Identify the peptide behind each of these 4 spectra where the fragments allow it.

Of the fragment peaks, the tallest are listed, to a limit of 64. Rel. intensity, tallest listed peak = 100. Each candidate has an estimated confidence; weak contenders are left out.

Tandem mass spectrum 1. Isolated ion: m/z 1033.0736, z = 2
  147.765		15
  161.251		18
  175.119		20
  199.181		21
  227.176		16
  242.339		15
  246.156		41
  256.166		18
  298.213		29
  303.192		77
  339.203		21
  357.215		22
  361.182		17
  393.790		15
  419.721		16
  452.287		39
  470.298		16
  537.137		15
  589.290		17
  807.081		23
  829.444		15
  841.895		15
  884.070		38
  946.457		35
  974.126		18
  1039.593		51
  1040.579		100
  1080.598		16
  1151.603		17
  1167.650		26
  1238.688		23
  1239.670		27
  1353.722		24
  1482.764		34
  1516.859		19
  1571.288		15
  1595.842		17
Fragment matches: 175.119 (y1 +R), 246.156 (y2 +A), 361.182 (y3 +N[Deamidated]), 589.290 (y5 +ID), 1040.579 (y9), 1239.670 (y11 +AQ), 1353.722 (y12 +N), 1482.764 (y13 +E), 1595.842 (y14 +I), 227.176 (b2 +II), 298.213 (b3 +A), 470.298 (b5 +AT), 1151.603 (y10-NH3), 452.287 (b5-H2O), 199.181 (a2), 256.166 (int(IAA)), 339.203 (int(QPI)), 357.215 (int(IAAT))
What it could be:
1. IIAATIENAQPILQIDN[Deamidated]AR [high, 98%]

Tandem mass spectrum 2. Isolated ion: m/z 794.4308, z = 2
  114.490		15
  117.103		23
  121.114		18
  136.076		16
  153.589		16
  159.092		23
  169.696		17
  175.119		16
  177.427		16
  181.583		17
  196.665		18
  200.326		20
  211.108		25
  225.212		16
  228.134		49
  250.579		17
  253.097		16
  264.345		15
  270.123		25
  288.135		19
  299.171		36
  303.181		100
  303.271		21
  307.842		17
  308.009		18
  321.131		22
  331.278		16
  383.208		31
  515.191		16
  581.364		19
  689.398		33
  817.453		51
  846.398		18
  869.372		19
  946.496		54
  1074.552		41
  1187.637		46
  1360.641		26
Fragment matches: 175.119 (y1 +R), 689.398 (y6), 817.453 (y7 +Q), 946.496 (y8 +E), 1074.552 (y9 +Q), 1187.637 (y10 +L), 288.135 (b2 +WT), 270.123 (b2-H2O), 383.208 (b3-H2O), 159.092 (imm. W)
What it could be:
1. WTLLQEQGTKT[Formyl]VR [very low, 35%]
2. WTLLQEQGT[Formyl]KTVR [very low, 30%]
3. WTLLQEQGTK[Formyl]TVR [very low, 20%]
The fragments leave the site open.

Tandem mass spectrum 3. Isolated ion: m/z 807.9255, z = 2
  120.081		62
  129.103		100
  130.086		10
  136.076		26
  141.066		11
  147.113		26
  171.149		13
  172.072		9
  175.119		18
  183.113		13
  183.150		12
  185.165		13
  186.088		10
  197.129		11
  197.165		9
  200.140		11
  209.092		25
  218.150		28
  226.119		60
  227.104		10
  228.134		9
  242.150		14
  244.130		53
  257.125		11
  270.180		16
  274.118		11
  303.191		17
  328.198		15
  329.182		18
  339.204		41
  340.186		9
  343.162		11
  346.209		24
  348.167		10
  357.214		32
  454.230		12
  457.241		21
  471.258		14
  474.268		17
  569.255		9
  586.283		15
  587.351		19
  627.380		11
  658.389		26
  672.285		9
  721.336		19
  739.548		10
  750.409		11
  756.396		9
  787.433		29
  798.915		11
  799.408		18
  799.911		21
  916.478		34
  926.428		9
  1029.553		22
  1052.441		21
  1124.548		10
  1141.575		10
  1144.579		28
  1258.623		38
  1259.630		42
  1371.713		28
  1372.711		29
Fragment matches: 147.113 (y1 +K), 218.150 (y2 +A), 346.209 (y3 +Q), 474.268 (y4 +Q), 587.351 (y5 +L), 658.389 (y6 +A), 787.433 (y7 +E), 916.478 (y8 +E), 1029.553 (y9 +L), 1144.579 (y10 +D), 1258.623 (y11 +N), 1371.713 (y12 +L), 750.409 (y13^2+ +K), 244.130 (b2 +N[Deamidated]K), 357.214 (b3 +L), 471.258 (b4 +N), 586.283 (b5 +D), 1141.575 (b10), 129.103 (y1-H2O), 130.086 (y1-NH3), 200.140 (y2-H2O), 328.198 (y3-H2O), 329.182 (y3-NH3), 457.241 (y4-NH3), 226.119 (b2-H2O), 227.104 (b2-NH3), 339.204 (b3-H2O), 340.186 (b3-NH3), 454.230 (b4-NH3), 569.255 (b5-NH3), 1124.548 (b10-NH3), 798.915 (precursor-H2O^2+), 799.408 (precursor-NH3^2+), 228.134 (int(LN)), 242.150 (int(LQ)), 257.125 (int(QQ)), 343.162 (int(LND)), 799.911 (precursor-NH3^2+ M+1), 1259.630 (y11 M+1), 1372.711 (y12 M+1)
What it could be:
1. N[Deamidated]KLNDLEEALQQAK [high, 99%]

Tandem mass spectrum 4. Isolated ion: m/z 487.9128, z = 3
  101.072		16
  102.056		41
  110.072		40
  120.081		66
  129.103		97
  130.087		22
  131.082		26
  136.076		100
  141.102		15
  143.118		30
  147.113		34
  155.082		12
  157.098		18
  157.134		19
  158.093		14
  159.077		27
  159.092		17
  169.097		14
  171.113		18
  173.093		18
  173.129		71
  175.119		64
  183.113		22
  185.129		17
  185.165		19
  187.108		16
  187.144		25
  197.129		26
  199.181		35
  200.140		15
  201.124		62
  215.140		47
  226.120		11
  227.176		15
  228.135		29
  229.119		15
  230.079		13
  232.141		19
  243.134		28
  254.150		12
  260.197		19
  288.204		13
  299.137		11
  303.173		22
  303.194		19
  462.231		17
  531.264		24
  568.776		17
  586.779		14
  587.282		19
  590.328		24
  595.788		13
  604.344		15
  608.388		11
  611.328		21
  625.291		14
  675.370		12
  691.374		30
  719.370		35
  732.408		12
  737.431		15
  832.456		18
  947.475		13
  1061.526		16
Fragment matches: 175.119 (y1 +R), 232.141 (y2 +G), 590.328 (y5 +ETK), 719.370 (y6 +E), 832.456 (y7 +L), 947.475 (y8 +S[Formyl]), 1061.526 (y9 +N), 531.264 (y9^2+), 595.788 (y10^2+ +E), 159.077 (b2 +AS), 158.093 (y1-NH3), 586.779 (y10-H2O^2+), 254.150 (b3-H2O), 131.082 (a2), 102.056 (imm. E), 587.282 (y10-H2O^2+ M+1)
What it could be:
1. ASLENS[Formyl]LEETKGR [fairly high, 90%]

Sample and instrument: This sample is of Escherichia coli origin. The study asks how complete ammonia oxidizers (comammox Nitrospira), ammonia-oxidizing bacteria and archaea contribute to nitrification in oligotrophic carbonate-rock groundwater with different ammonium and oxygen levels. Metaproteomics of filtered groundwater biomass from four wells (oxic and oxygen-deficient aquifers) was used to confirm in situ expression of nitrification proteins, alongside qPCR, amplicon, metagenomic and 15N-incubation data. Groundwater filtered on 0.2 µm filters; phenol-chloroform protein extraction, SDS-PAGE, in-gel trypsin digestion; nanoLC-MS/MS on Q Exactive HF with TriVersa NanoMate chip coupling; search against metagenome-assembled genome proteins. Digestion enzyme: trypsin. MS2 spectra: HCD, acquired on Q Exactive HF.